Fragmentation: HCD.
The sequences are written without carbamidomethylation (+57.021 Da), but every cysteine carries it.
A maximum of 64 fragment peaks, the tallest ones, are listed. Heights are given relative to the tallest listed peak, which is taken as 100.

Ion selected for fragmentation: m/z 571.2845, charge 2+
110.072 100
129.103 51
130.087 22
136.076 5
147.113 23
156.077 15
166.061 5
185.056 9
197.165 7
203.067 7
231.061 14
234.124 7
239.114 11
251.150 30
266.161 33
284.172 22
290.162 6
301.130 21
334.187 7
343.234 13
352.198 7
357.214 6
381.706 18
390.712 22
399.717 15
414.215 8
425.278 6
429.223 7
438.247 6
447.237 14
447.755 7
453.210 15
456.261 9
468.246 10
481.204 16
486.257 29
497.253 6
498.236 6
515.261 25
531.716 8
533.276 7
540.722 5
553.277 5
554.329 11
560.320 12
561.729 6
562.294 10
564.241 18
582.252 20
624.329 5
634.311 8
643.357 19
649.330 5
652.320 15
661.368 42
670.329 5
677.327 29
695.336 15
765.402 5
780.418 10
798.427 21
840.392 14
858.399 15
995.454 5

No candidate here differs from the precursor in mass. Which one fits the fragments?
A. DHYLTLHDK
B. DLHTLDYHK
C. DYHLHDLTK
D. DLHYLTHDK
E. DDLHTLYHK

E

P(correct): 99%
Explained peaks: 147.113: y1+ +K, 284.172: y2+ +H, 447.237: y3+ +Y, 560.320: y4+ +L, 661.368: y5+ +T, 798.427: y6+ +H, 399.717: y6++, 456.261: y7++ +L, 231.061: b2+ +DD, 481.204: b4+ +LH, 582.252: b5+ +T, 695.336: b6+ +L, 858.399: b7+ +Y, 995.454: b8+ +H, 498.236: b8++, 129.103: y1-H2O+, 130.087: y1-NH3+, 266.161: y2-H2O+, 429.223: y3-H2O+, 643.357: y5-H2O+, 780.418: y6-H2O+, 390.712: y6-H2O++, 564.241: b5-H2O+, 677.327: b6-H2O+, 840.392: b7-H2O+, 203.067: a2+, 453.210: a4+, 239.114: internal HT, 251.150: internal LH, 301.130: internal YH, 334.187: internal LHT-H2O, 352.198: internal LHT, 414.215: internal LYH, 515.261: internal HTLY, 110.072: imm(H), 136.076: imm(Y)